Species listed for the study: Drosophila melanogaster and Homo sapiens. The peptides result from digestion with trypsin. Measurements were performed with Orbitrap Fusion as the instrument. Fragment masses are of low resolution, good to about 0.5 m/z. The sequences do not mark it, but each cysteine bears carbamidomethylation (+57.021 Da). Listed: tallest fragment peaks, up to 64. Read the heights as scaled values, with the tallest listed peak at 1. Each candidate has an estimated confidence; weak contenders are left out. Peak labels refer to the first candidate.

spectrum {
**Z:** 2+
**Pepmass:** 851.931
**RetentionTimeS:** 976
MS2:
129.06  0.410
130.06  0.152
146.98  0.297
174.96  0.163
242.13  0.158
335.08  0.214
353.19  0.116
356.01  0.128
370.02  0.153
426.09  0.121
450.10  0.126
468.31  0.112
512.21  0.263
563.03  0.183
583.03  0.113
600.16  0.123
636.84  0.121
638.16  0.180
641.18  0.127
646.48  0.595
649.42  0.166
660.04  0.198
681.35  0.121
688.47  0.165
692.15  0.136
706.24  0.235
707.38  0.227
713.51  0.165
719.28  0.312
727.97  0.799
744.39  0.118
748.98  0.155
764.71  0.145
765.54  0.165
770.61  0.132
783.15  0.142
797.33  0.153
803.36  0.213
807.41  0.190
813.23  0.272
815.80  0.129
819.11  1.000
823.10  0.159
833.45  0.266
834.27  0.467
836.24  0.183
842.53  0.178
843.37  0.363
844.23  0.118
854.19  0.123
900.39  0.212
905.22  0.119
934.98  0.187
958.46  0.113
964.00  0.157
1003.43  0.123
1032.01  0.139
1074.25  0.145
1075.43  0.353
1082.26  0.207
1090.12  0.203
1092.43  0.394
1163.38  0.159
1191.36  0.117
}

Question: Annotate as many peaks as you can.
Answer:
- 174.96: y1
- 335.08: y2
- 450.10: y3
- 836.24: y7
- 1092.43: y9
- 242.13: b2
- 370.02: b3
- 512.21: b5
- 1075.43: y9-17
- 353.19: b3-17

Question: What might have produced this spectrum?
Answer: LQQAAVQQSSVIDCR, almost certain

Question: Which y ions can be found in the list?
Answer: y1, y2, y3, y7 and y9.

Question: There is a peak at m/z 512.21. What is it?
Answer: The identity of the m/z 512.21 peak is b5: the first 5 residues (LQQAA), charge 1+.